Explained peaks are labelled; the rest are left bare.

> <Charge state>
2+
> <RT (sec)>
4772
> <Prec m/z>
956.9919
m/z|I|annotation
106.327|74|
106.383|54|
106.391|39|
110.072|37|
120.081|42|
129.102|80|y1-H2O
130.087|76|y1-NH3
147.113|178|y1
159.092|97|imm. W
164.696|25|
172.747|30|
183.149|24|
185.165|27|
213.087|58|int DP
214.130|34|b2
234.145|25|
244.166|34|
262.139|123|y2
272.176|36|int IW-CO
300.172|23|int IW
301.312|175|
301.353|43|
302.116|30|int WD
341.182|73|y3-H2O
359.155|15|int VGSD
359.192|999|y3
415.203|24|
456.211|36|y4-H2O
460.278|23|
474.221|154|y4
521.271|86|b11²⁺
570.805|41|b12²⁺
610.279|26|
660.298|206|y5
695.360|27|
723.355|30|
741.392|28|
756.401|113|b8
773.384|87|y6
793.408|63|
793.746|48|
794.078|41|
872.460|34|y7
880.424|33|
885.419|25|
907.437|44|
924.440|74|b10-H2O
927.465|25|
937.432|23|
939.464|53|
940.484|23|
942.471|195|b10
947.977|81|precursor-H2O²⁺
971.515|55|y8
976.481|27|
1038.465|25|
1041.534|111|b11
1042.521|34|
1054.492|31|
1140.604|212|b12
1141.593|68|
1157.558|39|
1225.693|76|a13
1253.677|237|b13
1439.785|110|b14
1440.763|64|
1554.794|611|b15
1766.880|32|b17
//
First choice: GRIAVGSDADVVIWDPDK, 99%
Mods: none
Theoretical neutral mass: 1911.9690 Da
Mass error: +0.1 ppm
Species: Mus musculus
Neutral mass: 1911.969 Da

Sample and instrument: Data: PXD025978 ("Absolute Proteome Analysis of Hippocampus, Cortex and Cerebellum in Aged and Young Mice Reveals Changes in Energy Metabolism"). The sample comes from Mus musculus. The enzyme used for digestion was trypsin. Recorded with HCD fragmentation (instrument: Q Exactive HF).